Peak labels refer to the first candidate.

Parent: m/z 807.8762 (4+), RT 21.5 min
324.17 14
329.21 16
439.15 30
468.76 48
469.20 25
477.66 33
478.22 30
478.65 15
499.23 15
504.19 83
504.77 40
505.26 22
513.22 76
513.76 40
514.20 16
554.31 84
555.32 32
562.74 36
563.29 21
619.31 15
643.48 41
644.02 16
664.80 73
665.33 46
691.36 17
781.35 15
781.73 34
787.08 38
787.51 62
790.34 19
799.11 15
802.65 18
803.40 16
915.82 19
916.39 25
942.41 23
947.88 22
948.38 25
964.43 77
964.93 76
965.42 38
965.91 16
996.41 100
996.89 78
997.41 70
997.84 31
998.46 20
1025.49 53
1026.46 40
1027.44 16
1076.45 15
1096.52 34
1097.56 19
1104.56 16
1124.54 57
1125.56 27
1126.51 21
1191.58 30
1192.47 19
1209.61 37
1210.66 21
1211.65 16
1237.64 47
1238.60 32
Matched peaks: 329.21 (y3 +GPR), 554.31 (y5 +PQ), 691.36 (y6 +H), 1104.56 (y11), 1191.58 (y12 +S), 948.38 (y18^2+), 996.41 (y19^2+ +P), 664.80 (y19^3+), 477.66 (b8^2+), 1025.49 (b9 +A), 513.22 (b9^2+), 1124.54 (b10 +V), 562.74 (b10^2+), 1237.64 (b11 +L), 619.31 (b11^2+), 439.15 (y4-H2O), 803.40 (precursor-H2O^4+), 555.32 (y5 M+1), 1026.46 (b9 M+1), 1125.56 (b10 M+1), 1192.47 (y12 M+1), 1238.60 (b11 M+1)
Best match: AHREMLESAVLPPEDM[Oxidation]SQSGPSGS[Formyl]HPQGPR (long shot); or AHREMLESAVLPPEDM[Oxidation]SQSGPS[Formyl]GSHPQGPR (long shot); or AHREMLESAVLPPEDM[Oxidation]SQS[Formyl]GPSGSHPQGPR (long shot)
Measured neutral mass: 3227.476 Da

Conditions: Sample from Homo sapiens. Digestion protease: trypsin. The peptide ions were fragmented by HCD; the mass spectrometer was LTQ Orbitrap. The fragment scans are low resolution (about ±0.5 m/z).